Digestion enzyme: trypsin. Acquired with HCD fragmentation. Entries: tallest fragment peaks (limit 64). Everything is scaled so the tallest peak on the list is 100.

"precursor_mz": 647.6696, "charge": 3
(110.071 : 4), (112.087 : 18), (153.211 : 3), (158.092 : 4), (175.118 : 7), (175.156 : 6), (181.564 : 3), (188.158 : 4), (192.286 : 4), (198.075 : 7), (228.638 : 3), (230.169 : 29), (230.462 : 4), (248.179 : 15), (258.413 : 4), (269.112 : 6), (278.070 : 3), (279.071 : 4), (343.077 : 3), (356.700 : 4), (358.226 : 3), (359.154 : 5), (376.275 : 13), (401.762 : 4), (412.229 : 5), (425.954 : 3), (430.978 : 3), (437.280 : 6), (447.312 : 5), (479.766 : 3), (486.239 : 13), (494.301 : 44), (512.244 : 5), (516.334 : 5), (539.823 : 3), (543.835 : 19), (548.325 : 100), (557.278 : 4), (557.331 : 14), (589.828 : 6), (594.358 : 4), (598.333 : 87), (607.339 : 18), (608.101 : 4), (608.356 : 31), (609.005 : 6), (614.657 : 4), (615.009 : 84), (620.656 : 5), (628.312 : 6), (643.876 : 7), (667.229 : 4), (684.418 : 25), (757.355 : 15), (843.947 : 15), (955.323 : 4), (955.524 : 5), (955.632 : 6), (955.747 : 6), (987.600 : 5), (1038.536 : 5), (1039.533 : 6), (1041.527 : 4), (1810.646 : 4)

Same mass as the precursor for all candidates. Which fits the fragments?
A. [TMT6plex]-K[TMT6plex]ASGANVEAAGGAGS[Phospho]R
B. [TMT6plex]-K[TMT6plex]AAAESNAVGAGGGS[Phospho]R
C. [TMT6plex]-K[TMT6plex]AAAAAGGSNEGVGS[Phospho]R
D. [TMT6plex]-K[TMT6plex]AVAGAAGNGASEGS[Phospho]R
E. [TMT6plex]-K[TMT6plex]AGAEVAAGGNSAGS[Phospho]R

Which one? A, [TMT6plex]-K[TMT6plex]ASGANVEAAGGAGS[Phospho]R.

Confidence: very high, 99%
Annotated peaks:
112.087	imm(R-NH3)
158.092	y1-NH3
175.118	y1
230.169	cleaved tag
401.762	b4^2
437.280	b5^2
486.239	y6-H3PO4
494.301	b6^2
543.835	b7^2
557.278	y7-H3PO4
608.356	b8^2
615.009	parent-H3PO4^3
628.312	y8-H3PO4
643.876	b9^2
757.355	y9-H3PO4
987.600	b6